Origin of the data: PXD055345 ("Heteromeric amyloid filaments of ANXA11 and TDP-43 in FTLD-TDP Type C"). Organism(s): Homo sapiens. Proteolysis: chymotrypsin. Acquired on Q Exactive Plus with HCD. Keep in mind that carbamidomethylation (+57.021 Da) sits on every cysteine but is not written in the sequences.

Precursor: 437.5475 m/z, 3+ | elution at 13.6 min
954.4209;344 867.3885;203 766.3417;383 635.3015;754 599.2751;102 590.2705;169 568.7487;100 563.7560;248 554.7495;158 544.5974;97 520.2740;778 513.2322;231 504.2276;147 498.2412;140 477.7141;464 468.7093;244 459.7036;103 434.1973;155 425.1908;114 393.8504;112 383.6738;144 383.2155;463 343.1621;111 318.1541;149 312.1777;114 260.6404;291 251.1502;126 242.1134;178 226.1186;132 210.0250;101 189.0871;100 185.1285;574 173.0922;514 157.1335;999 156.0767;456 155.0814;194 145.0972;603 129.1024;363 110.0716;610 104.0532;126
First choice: LATASTMDHARH
Est. probability: 99%
Intensity explained: 86%; Bond coverage: 11 of 11; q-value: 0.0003; Measured neutral mass: 1309.621 Da; Specificity: one end was not made by the enzyme
Labelled peaks:
immonium M	104.0532
immonium H	110.0716
internal-AT-CO	145.0972
internal-AT-H2O	155.0814
y1	156.0767
a2	157.1335
internal-AT	173.0922
b2	185.1285
internal-ST	189.0871
y4^2+	260.6404
y2	312.1777
y5^2+	318.1541
y3	383.2155
y6^2+	383.6738
y7-H2O^2+	425.1908
y7^2+	434.1973
y8-H2O^2+	468.7093
y8^2+	477.7141
y9-H2O^2+	504.2276
y9^2+	513.2322
y4	520.2740
y10-H2O^2+	554.7495
y10^2+	563.7560
y11-H2O^2+	590.2705
y11^2+	599.2751
y5	635.3015
y6	766.3417
y7	867.3885
y8	954.4209